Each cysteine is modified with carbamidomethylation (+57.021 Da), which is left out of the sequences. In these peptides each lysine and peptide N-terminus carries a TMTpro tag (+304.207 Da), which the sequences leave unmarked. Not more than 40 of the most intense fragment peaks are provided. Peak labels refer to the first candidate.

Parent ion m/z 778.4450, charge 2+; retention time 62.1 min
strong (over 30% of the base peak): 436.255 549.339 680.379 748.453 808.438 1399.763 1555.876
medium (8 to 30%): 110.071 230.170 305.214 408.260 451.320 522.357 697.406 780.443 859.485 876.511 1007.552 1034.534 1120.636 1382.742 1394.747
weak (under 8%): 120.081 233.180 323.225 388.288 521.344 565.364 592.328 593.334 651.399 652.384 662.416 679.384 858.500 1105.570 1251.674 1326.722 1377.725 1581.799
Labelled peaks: 305.21 whole tag | 408.26 a1 | 436.26 b1 | 451.32 y1 | 521.34 a2 | 522.36 y2 | 549.34 b2 | 651.40 y3 | 652.38 a3 | 680.38 b3 | 748.45 y4 | 780.44 a4 | 808.44 b4 | 858.50 y5-H2O | 859.49 y5-NH3 | 876.51 y5 | 1007.55 y6 | 1034.53 b6 | 1105.57 b7 | 1120.64 y7 | 1555.88 precursor
Candidates:
1. MLMQPEAK | 99%
PTMs: only the fixed ones; Formula: C56[13C]14H120N12[15N]4O18S2; Bonds covered: 7 of 7; Neutral mass: 1554.875 Da; Termini: one end was not made by the enzyme

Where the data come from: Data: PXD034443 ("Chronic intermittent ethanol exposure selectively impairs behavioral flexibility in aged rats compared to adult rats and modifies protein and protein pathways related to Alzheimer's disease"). The sample was obtained from Rattus norvegicus. Sample details: material: hippocampus; time: young adult (8 weeks old at start); tmt mix: ethanol gavage and water gavage rats; fraction: 11. For digestion, trypsin was used. Spectrometer: Q Exactive HF.